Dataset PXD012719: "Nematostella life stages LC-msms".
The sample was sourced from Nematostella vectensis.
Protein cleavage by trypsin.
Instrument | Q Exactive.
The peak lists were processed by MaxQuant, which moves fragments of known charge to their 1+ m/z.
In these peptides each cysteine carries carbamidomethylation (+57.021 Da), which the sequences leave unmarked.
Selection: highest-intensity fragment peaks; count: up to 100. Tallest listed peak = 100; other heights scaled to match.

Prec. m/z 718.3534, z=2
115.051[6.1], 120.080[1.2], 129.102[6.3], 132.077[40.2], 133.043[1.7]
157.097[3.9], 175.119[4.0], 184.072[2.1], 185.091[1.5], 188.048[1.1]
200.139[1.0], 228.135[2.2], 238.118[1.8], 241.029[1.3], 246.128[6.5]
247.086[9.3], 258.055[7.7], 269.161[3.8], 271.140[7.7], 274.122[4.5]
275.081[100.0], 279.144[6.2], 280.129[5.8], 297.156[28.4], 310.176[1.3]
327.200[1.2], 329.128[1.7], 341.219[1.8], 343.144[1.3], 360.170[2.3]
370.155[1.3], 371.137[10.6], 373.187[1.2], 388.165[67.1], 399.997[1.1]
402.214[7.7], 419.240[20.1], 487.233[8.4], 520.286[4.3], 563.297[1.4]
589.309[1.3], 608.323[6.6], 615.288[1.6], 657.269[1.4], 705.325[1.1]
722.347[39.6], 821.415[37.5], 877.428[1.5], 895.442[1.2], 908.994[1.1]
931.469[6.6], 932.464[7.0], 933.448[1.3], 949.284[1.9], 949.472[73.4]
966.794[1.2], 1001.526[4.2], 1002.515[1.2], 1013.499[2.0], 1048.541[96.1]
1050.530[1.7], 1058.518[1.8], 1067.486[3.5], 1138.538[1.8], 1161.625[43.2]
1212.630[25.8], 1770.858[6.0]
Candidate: NCIVQVDSTPFR
Probability correct: 0.99
Theoretical neutral mass: 1434.6925 Da
Precursor mass error: -0.2 ppm
From protein: 40S ribosomal protein S8 (NEMVEDRAFT_v1g195152, A7T0C1)
Location: 99-110
Species: Nematostella vectensis
Measured neutral mass: 1434.692 Da
Fragment matches: Imm-F = 120.080, Imm-C(cam) = 133.043, y1 = 175.119, internal-VQ-28 = 200.139, internal-VQ = 228.135, internal-CI-28 = 246.128, a2 = 247.086, b2-17 = 258.055, internal-CI = 274.122, b2 = 275.081, internal-VQV = 327.200, internal-IVQ = 341.219, a3 = 360.170, b3-18 = 370.155, b3-17 = 371.137, internal-CIV = 373.187, b3 = 388.165, y3-17 = 402.214, y3 = 419.240, b4 = 487.233, y4 = 520.286, y5-18 = 589.309, b5 = 615.288, y6-17 = 705.325, y6 = 722.347, y7 = 821.415, y8-18 = 931.469, y8-18+i = 932.464, y8 = 949.472, y9 = 1048.541, y10 = 1161.625